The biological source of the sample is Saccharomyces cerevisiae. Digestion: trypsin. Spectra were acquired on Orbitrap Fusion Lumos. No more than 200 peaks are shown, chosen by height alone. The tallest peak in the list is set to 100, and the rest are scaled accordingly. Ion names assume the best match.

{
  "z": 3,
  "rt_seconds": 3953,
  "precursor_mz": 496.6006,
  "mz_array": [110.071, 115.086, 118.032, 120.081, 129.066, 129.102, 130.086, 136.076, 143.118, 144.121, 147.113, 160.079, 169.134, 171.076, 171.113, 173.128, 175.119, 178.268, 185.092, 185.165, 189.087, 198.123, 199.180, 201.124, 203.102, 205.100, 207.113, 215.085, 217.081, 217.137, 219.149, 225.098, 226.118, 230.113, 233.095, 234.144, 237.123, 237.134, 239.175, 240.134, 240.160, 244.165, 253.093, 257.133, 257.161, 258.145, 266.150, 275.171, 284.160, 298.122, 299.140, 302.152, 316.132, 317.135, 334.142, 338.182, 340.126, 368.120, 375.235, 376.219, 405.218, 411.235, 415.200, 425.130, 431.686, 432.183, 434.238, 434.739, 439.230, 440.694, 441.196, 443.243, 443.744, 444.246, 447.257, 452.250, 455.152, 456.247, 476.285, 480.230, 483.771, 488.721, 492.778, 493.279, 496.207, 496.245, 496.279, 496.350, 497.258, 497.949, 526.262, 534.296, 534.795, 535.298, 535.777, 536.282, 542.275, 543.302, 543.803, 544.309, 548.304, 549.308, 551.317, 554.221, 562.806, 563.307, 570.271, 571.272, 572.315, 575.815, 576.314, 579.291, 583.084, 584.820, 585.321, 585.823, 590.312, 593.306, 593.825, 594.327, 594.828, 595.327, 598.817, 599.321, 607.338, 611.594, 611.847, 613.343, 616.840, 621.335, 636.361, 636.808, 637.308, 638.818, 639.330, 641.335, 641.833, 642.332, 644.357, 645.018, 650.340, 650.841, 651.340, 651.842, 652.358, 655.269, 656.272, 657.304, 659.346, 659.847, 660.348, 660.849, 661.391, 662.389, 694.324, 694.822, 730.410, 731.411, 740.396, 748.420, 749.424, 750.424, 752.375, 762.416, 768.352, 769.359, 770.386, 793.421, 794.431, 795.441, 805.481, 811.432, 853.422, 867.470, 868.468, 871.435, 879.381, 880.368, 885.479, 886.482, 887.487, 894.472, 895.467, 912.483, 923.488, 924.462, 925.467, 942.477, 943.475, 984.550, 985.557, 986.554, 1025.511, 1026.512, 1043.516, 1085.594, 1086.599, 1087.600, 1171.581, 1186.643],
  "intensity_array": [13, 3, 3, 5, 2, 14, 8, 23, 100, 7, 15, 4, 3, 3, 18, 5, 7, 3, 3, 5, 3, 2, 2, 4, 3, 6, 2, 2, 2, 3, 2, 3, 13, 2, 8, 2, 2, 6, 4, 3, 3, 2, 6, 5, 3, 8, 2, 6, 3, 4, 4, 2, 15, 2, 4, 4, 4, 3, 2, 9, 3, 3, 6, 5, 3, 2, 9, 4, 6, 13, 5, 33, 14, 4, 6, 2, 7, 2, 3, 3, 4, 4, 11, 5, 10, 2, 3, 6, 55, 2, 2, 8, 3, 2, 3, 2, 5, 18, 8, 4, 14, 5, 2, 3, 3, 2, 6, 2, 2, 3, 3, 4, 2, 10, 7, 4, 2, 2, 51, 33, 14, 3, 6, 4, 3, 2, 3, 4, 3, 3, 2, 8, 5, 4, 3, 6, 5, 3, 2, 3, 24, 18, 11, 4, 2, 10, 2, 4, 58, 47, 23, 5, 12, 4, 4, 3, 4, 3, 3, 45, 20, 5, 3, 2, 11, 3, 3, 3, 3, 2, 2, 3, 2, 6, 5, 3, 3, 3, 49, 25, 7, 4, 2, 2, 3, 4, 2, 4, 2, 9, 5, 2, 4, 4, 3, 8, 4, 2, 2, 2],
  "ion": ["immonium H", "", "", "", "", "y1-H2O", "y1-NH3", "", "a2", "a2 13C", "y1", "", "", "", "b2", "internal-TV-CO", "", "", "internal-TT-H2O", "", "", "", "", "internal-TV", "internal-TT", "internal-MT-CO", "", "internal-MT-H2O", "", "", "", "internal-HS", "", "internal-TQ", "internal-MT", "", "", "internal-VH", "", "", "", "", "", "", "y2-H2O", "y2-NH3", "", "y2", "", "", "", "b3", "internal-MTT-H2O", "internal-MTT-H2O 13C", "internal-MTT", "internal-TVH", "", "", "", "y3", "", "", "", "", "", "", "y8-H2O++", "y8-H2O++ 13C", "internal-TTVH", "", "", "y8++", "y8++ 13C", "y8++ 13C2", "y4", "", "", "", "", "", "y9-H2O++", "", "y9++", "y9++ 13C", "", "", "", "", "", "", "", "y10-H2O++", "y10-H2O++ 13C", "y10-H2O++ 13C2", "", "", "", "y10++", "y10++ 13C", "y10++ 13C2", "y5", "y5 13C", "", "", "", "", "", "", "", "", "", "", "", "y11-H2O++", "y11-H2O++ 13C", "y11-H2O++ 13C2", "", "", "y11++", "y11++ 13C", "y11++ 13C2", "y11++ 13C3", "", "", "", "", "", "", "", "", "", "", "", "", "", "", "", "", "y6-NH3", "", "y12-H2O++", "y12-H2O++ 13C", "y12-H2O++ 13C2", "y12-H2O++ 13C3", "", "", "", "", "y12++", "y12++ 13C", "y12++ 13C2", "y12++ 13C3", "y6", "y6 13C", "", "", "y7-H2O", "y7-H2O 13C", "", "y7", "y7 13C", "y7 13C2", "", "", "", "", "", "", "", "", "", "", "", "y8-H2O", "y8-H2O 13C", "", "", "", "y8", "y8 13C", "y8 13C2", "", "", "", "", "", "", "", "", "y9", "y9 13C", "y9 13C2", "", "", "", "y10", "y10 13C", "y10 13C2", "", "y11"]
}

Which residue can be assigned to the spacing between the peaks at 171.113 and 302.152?
The interval measures 131.039 and matches methionine (M), residue mass 131.040.

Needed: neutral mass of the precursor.
(m/z − 1.00728) × 3 = 1486.780 Da.

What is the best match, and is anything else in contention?
GLMTTVHSLTATQK
Assignment confidence: near certain

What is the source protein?
Glyceraldehyde-3-phosphate dehydrogenase 3 (TDH3, P00359), residues 171 to 184.

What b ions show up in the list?
b2 and b3.